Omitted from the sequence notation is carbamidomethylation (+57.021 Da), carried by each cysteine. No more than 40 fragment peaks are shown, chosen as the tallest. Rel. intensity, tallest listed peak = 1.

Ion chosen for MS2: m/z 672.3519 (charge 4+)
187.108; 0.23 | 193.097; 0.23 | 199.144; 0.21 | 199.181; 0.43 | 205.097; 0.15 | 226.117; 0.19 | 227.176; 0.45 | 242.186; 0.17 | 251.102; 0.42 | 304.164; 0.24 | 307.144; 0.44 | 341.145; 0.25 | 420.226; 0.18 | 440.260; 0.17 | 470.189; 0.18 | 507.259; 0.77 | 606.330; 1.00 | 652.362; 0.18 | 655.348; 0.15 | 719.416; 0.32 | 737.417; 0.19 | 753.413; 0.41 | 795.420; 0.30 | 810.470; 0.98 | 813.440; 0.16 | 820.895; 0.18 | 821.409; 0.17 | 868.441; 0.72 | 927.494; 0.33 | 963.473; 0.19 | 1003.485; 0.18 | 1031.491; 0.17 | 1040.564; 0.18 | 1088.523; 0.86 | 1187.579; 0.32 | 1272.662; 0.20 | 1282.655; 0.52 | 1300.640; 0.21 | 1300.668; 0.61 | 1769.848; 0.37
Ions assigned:
- 199.144: b2
- 307.144: y2
- 341.145: internal-PQD
- 420.226: y3
- 470.189: internal-PQDE
- 507.259: y4
- 606.330: y5
- 719.416: y6
- 963.473: y8
- 1187.579: y21-NH3²⁺
Peptide call: VVPAVNQIENHPSLPQDEIVSLCK
Certainty: high, 90%
PTMs: only the fixed ones; Calculated monoisotopic mass: 2685.3796 Da; Bond coverage: 7 of 23; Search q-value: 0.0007; Protein match: NADP-dependent oxidoreductase domain-containing protein (BJF96_g9469, A0A2J8DSQ4); Location: 180-203; Observed mass: 2685.378 Da; Residues the ladder does not order: P3-Q16, D17-E18, C23-K24

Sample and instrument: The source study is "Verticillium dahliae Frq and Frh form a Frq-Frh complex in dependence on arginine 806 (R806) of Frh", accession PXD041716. Species sampled: Verticillium dahliae JR2. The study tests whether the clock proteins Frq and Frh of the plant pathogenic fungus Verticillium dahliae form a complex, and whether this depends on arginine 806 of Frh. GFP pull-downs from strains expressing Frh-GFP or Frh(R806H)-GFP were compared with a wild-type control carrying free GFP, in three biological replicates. Sample conditions: strain: JR2; material: mycelium; medium: simulated xylem medium; time: 2 days; extract: GFP pull-down eluate. Protease used: trypsin. Mass spectrometer used: Q Exactive HF. Fragment m/z values are singly charged equivalents where a charge could be assigned, and as recorded otherwise.